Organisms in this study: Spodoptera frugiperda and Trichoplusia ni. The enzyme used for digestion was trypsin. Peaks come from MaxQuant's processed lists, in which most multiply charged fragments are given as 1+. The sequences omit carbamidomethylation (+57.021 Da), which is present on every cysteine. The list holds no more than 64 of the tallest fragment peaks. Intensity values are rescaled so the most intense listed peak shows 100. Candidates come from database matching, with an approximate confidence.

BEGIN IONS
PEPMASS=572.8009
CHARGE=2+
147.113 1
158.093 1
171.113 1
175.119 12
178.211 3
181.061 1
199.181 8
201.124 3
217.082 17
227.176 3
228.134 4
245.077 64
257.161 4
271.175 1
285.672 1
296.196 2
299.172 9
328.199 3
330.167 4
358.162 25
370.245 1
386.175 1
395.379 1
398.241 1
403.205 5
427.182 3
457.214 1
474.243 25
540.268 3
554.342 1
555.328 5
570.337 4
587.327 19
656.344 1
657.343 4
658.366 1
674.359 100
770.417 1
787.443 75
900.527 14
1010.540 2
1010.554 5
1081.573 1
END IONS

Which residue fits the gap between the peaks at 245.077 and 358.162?
The observed gap, 113.085, agrees with the residue mass of leucine or isoleucine (L/I), 113.084.

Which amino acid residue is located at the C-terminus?
Arginine, symbol R.

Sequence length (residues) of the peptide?
Length: 10 residues.

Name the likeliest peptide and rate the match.
DEIISIANNR
Confidence: very strong

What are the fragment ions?
158.09 y1-NH3+, 175.12 y1+, 199.18 int(II-CO), 201.12 int(IS), 217.08 a2+, 227.18 int(II), 245.08 b2+, 299.17 int(IAN), 330.17 a3+, 358.16 b3+, 386.18 y3-NH3+, 403.21 y3+, 457.21 y4-NH3+, 474.24 y4+, 540.27 b5-H2O+, 587.33 y5+, 656.34 y6-H2O+, 674.36 y6+, 770.42 y7-NH3+, 787.44 y7+, 900.53 y8+

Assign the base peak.
m/z: 674.359 | Ion: y6+ | Description: the last 6 residues (SIANNR), charge 1+

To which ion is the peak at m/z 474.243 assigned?
m/z 474.243, ion y4+, the last 4 residues (ANNR), charge 1+.